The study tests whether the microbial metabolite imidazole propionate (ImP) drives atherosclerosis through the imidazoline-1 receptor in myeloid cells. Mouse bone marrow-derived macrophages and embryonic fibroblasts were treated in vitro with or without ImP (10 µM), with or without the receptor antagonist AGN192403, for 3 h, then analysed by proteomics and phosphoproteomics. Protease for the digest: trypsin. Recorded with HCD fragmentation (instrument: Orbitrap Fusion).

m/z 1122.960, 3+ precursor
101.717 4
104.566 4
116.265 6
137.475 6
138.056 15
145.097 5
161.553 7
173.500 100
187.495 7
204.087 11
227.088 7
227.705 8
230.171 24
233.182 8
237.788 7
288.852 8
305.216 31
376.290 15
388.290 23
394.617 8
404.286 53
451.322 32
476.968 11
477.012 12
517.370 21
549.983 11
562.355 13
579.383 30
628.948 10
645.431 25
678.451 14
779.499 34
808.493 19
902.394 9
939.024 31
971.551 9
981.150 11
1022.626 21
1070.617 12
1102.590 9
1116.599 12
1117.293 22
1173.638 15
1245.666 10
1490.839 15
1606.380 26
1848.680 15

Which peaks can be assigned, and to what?
451.322: y1+ +K[+304.2071]
579.383: y2+ +Q
678.451: y3+ +V
779.499: y4+ +T
1022.626: y7+ +GSV
1490.839: y11+
404.286: b1+ +[+304.2071]-V
517.370: b2+ +L
645.431: b3+ +Q
808.493: b4+ +Y
971.551: b5+ +Y
939.024: b10++
1116.599: b13++ +PEE
562.355: y2-NH3+
376.290: a1+
1117.293: p-NH3+++
305.216: whole tag

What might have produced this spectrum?
[+304.2071]-VLQYYQESEK[+304.2071]PEELGSVTVQK[+304.2071]
Probability: 99%

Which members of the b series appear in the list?
b1, b2, b3, b4, b5, b10 and b13.